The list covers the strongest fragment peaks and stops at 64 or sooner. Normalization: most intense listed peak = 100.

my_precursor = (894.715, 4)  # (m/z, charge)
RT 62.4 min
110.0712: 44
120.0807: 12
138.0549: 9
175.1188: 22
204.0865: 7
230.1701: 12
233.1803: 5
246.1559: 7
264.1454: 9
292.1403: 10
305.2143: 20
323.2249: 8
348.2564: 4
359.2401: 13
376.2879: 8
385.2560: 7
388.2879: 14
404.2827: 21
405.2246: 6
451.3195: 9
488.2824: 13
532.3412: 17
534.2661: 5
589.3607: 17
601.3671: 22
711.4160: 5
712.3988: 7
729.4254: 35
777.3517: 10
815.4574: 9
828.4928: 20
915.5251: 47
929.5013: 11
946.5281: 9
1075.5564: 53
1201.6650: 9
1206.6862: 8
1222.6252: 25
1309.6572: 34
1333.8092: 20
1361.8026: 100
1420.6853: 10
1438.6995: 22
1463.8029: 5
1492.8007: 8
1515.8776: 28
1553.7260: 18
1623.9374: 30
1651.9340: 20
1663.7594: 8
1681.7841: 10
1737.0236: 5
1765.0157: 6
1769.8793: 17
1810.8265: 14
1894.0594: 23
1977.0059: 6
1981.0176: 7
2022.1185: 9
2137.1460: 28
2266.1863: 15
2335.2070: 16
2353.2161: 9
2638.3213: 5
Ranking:
- [TMTpro]-VQGPENK[TMTpro]PGHLEQDESFC[Carbamidomethyl]SVQLELAR | 0.99
PTMs: a TMTpro tag on the N-terminus, a TMTpro tag on K7 and carbamidomethylation on C18; Chemical formula: C142[13C]14H249N39[15N]4O50S; Explained intensity: 68%; Backbone bonds with an ion: 22 of 25; Source protein: protein-serine/threonine phosphatase (Ssh2, A0ABK0L091); Residues: 820-845; Species: Rattus norvegicus; Measured neutral mass: 3574.831 Da; Order taken from the database: P4-E5, P8-G9, H10-L11
Ion assignments: b7 = 1361.8026 | y9 = 1075.5564 | y8 = 915.5251 | imm. H = 110.0712 | y6 = 729.4254 | y11 = 1309.6572 | b9 = 1515.8776 | y10 = 1222.6252 | y1 = 175.1188 | y12 = 1438.6995 | y5 = 601.3671 | b1 = 404.2827 | a7 = 1333.8092 | y7 = 828.4928 | tag ion = 305.2143 | y13 = 1553.7260 | b3 = 589.3607 | b2 = 532.3412 | y15 = 1810.8265 | y3 = 359.2401 | y4 = 488.2824 | imm. F = 120.0807 | b6 = 929.5013 | y14 = 1681.7841 | y12-H2O = 1420.6853 | int(PGH) = 292.1403 | b5 = 815.4574 | a1 = 376.2879 | y14-H2O = 1663.7594 | y2 = 246.1559 | y6-NH3 = 712.3988 | int(PGHL) = 405.2246 | int(PGHLE) = 534.2661 | y6-H2O = 711.4160

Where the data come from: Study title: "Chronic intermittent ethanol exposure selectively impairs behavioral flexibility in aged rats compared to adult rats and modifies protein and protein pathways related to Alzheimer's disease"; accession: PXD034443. Derived from Rattus norvegicus. Experimental condition: material: hippocampus; time: young adult (8 weeks old at start); tmt mix: ethanol gavage and water gavage rats; fraction: 20. Proteins were proteolysed with trypsin. MS instrument: Q Exactive HF.